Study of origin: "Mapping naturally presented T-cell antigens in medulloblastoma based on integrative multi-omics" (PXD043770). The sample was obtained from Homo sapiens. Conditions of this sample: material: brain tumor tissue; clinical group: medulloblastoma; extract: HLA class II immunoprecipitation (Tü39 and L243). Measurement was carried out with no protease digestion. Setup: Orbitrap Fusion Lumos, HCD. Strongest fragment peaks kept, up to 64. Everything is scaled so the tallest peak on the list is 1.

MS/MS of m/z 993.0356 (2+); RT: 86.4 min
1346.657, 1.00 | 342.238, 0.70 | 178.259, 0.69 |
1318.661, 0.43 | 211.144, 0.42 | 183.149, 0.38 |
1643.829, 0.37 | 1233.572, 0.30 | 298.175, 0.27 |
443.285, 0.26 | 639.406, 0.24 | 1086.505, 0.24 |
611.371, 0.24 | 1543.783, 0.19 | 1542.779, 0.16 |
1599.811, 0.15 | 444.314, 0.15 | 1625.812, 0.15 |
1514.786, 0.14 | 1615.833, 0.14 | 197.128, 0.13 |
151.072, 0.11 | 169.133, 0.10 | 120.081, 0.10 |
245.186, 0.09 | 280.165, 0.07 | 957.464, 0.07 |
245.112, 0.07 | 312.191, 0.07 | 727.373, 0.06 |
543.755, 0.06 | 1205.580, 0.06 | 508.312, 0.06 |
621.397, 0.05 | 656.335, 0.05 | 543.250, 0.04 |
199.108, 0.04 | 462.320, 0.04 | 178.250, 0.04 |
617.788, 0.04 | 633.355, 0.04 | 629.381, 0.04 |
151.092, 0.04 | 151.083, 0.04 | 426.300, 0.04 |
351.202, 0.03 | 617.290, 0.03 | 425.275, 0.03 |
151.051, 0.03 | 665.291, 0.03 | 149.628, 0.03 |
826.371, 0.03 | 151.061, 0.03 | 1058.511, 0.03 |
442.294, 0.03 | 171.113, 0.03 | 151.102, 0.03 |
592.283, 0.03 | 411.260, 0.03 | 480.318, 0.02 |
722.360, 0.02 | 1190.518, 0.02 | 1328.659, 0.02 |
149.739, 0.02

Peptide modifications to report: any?
No, there is none to report.

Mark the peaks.
1346.657	b12
342.238	y3
1318.661	a12
211.144	int LP
183.149	int LP-CO
1643.829	b15
1233.572	b11
298.175	int PVT
443.285	y4
639.406	y6
1086.505	b10
1543.783	b14 isotope
1542.779	b14
1625.812	b15-H2O
1514.786	a14
1615.833	a15
197.128	int PV
169.133	int PV-CO
120.081	immonium F
245.186	y2
280.165	int PVT-H2O
957.464	b9
312.191	int TPI
727.373	b7
543.755	b10(2+)
1205.580	a11
508.312	int PVTPI
621.397	y6-H2O
656.335	b6
543.250	b5
199.108	int TP
617.788	b11(2+) isotope
617.290	b11(2+)
425.275	y4-H2O
1058.511	a10
171.113	int TP-CO
411.260	int LPVT
722.360	b13(2+)

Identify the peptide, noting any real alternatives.
GERAELATEEFLPVTPIL (0.99)

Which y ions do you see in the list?
y2, y3, y4 and y6.